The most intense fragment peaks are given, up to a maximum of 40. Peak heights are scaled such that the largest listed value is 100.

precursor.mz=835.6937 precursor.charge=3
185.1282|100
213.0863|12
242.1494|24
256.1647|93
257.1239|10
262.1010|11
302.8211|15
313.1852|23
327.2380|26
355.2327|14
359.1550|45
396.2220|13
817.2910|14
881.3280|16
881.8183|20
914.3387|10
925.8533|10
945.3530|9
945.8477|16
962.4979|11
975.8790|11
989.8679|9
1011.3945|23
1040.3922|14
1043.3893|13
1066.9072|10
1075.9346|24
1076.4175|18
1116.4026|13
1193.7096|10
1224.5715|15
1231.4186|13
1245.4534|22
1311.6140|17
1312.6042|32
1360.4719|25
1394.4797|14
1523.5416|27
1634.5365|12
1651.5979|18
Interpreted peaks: y6 = 1043.3893, y8 +SD = 1245.4534, y9 +D = 1360.4719, y10 +Y = 1523.5416, y11 +Q = 1651.5979, y14++ +AQQ = 989.8679, y15++ +T = 1040.3922, b2 +IA = 185.1282, b3 +A = 256.1647, b4 +V = 355.2327, y11-H2O++ = 817.2910, y12-H2O++ = 881.3280, y12-NH3++ = 881.8183, y13-H2O++ = 945.3530, y13-NH3++ = 945.8477, y16-H2O++ = 1066.9072, a4 = 327.2380, internal AAV = 242.1494, internal QQ = 257.1239, internal AAVA = 313.1852
First choice: IAAVATAQQQYDSDTSC(gsh)HYK (confidence 0.85)
Molecular formula: C103H157N29O40S2
Theoretical neutral mass: 2504.0584 Da
Explained intensity: 60%
Bonds covered: 10 of 19
Protein: HECT domain E3 ubiquitin protein ligase 4 (Hectd4, E9Q2E4)
Protein positions: 2615-2634
Neutral mass: 2504.059 Da
Order not shown by the fragments: I1-A2, A7-Q9, S13-D14, T15-K20

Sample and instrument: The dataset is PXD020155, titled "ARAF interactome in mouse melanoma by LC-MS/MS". Derived from Mus musculus. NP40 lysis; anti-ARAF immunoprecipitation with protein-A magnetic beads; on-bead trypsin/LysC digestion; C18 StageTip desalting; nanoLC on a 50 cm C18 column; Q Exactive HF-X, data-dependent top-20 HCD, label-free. The sample: strain: NRAS-mutated mouse melanoma cells; material: cultured melanoma cells; medium: HAM F-12 with 10% fetal bovine serum; extract: anti-ARAF immunoprecipitation, on-bead tryptic digest. Protease used: trypsin. These are HCD spectra acquired on Q Exactive HF-X.